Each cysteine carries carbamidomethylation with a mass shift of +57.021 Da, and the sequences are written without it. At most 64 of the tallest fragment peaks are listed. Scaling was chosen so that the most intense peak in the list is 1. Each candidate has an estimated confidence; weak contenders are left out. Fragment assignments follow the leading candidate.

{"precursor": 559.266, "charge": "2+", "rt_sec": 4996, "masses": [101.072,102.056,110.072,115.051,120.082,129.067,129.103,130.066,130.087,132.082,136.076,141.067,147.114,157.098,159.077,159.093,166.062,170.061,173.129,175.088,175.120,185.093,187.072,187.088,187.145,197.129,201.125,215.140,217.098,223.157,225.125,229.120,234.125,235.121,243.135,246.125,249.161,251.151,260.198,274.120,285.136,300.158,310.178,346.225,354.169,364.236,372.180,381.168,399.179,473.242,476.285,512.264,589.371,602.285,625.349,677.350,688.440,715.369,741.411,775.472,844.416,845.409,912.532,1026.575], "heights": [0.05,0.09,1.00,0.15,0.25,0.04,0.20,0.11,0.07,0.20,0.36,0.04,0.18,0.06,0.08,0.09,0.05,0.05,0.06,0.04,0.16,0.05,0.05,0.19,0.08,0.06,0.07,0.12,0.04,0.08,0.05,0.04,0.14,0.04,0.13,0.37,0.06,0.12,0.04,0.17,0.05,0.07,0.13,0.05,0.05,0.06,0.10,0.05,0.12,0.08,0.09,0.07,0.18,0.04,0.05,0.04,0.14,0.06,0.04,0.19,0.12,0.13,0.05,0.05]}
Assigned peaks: y1 = 147.114; y2 = 310.178; y3 = 473.242; y4 = 602.285; y5 = 715.369; y6 = 844.416; b2 = 274.120; y1-H2O = 129.103; y1-NH3 = 130.087; a2 = 246.125; internal-ELE-H2O = 354.169; internal-ELE = 372.180; imm(E) = 102.056; imm(Y) = 136.076; imm(W) = 159.093
Sequences that fit:
1) SWELEYYK	confident, 99%
Modified residues: none | Formula: C54H72N10O16 | Precursor neutral mass: 1116.517 Da

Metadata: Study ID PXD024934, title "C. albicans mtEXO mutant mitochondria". The sample under study is from Candida albicans. Proteins were proteolysed with trypsin. Fragmentation was carried out by HCD, with LTQ Orbitrap Elite as the instrument.